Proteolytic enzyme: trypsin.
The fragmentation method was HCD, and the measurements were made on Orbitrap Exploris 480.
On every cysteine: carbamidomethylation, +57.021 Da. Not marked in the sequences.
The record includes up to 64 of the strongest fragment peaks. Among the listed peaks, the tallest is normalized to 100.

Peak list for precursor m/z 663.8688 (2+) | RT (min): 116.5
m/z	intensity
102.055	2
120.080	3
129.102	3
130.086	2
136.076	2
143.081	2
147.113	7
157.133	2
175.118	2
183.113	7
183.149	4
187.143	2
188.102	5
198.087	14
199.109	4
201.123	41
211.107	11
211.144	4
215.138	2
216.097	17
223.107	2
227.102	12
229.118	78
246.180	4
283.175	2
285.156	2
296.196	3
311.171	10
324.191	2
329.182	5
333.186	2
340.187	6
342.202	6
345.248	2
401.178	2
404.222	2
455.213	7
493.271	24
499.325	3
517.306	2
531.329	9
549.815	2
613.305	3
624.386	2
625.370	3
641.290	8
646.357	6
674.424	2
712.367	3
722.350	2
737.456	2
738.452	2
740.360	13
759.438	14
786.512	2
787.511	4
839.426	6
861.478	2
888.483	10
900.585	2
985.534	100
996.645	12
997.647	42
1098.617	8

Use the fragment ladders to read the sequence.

The precursor has m/z 663.8688 and charge 2+, which gives a neutral mass of 1325.723 Da.

y series (read from the C-terminus; start 19.018, water plus a proton):
y1 147.113: +128.095 = K
y2 246.180: +99.067 = V
y3 345.248: +99.068 = V
y4 531.329: +186.081 = W
y5 646.357: +115.028 = D
y6 759.438: +113.081 = L/I
y7 888.483: +129.045 = E
y8 985.534: +97.051 = P
y9 1098.617: +113.083 = L/I
End of the y ladder to MH+: 228.11 = perhaps D + L/I, or E + V (order unknown)

The b ladder begins at 1.007 (a proton) and is read from the N-terminus:
b2 229.118: +228.111 = perhaps D + L/I, or E + V, or M + P (order unknown)
b3 342.202: +113.084 = L/I

Combined: [gap 228.111]LPELDWVVK. These steps give only the mass of each gap. I and L are not distinguished.

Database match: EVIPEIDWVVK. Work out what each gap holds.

EV weighs 228.111, for the gap of 228.111.
Whole peptide: calculated 1325.723 Da, measured 1325.723.

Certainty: near certain
Marked peaks:
102.055	a1
129.102	y1-H2O
130.086	y1-NH3
147.113	y1
183.149	int. IP-CO
199.109	int. PE-CO
201.123	a2
211.107	b2-H2O
211.144	int. IP
227.102	int. PE
229.118	b2
246.180	y2
324.191	b3-H2O
340.187	int. IPE
342.202	b3
345.248	y3
455.213	int. PEID
493.271	y8(2+)
531.329	y4
549.815	y9(2+)
641.290	int. PEIDW
646.357	y5
740.360	int. PEIDWV
759.438	y6
888.483	y7
985.534	y8
1098.617	y9